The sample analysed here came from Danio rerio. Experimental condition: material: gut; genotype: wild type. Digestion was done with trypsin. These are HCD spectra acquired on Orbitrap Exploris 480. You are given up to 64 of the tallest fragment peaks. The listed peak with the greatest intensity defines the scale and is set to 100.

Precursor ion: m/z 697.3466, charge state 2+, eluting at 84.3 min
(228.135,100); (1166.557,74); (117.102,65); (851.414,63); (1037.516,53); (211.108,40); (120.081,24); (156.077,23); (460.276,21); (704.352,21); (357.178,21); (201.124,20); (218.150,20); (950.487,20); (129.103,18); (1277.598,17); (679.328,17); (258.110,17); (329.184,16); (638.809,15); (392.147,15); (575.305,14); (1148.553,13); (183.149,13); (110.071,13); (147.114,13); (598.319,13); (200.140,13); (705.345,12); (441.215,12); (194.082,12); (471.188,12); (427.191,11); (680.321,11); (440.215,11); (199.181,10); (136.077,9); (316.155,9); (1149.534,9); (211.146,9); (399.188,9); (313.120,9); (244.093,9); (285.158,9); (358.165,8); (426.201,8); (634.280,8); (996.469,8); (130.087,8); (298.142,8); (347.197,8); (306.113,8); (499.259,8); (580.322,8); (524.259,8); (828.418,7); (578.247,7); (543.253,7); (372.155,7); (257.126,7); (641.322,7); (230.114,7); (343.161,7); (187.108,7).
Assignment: VQESVFEDLEAK (confidence 99%)
Mods: none | Elemental formula: C61H96N14O23 | Mass error: +1.0 ppm | Backbone bonds with an ion: 10 of 11 | Measured neutral mass: 1392.679 Da | Cleavage: one end was not made by the enzyme | Order not shown by the fragments: V1-Q2
Peak annotations: 228.135 is b2, 1166.557 is y10, 851.414 is y7, 1037.516 is y9, 211.108 is b2-17, 120.081 is imm. F, 460.276 is y4, 704.352 is y6, 357.178 is b3, 201.124 is y2-17, 218.150 is y2, 950.487 is y8, 129.103 is y1-18, 1277.598 is y11-17, 258.110 is internal QE, 329.184 is a3, 638.809 is y11-18^2, 392.147 is internal FED, 575.305 is y5, 1148.553 is y10-18, 147.114 is y1, 200.140 is a2, 1149.534 is y10-17, 426.201 is b4-18, 130.087 is y1-17, 347.197 is y3, 230.114 is internal QE-28, 187.108 is internal SV